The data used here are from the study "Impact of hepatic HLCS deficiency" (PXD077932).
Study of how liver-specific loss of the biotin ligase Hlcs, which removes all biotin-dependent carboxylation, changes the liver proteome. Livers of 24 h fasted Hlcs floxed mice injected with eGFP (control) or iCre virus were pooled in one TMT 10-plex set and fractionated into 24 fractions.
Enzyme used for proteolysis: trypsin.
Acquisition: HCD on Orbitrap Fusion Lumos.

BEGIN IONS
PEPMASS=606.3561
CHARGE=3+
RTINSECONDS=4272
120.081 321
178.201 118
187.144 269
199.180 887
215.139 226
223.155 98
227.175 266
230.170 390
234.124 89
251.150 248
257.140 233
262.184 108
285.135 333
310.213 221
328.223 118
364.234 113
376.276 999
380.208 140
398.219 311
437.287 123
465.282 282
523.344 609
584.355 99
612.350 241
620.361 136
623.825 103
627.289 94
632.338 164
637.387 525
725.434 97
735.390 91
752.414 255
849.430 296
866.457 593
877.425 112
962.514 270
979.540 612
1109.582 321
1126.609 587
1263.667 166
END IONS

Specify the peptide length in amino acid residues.
Peptide length = 13 residues.

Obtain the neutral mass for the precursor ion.
It is 1816.046 Da, since (m/z − 1.00728) × 3 gives that value.

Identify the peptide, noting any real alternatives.
LLTIIHFINDNFK(+229.16) [very high]

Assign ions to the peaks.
{"120.081": "Imm-F", "187.144": "int LT-28", "199.180": "a2", "215.139": "int LT", "223.155": "int IH-28", "227.175": "b2", "230.170": "intact tag", "251.150": "int IH", "257.140": "int HF-28", "285.135": "int HF", "310.213": "b3-18", "328.223": "b3", "364.234": "int IIH", "376.276": "y1", "398.219": "int IHF", "465.282": "int TIIH", "523.344": "y2", "620.361": "y3-17", "623.825": "y8-17(2+)", "632.338": "y8(2+)", "637.387": "y3", "735.390": "y4-17", "752.414": "y4", "849.430": "y5-17", "866.457": "y5", "962.514": "y6-17", "979.540": "y6", "1109.582": "y7-17", "1126.609": "y7", "1263.667": "y8"}

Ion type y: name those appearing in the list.
y1, y2, y3, y4, y5, y6, y7 and y8.

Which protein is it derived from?
Cytochrome P450 2F2 (Cyp2f2, P33267), residues 195 to 207.

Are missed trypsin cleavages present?
None.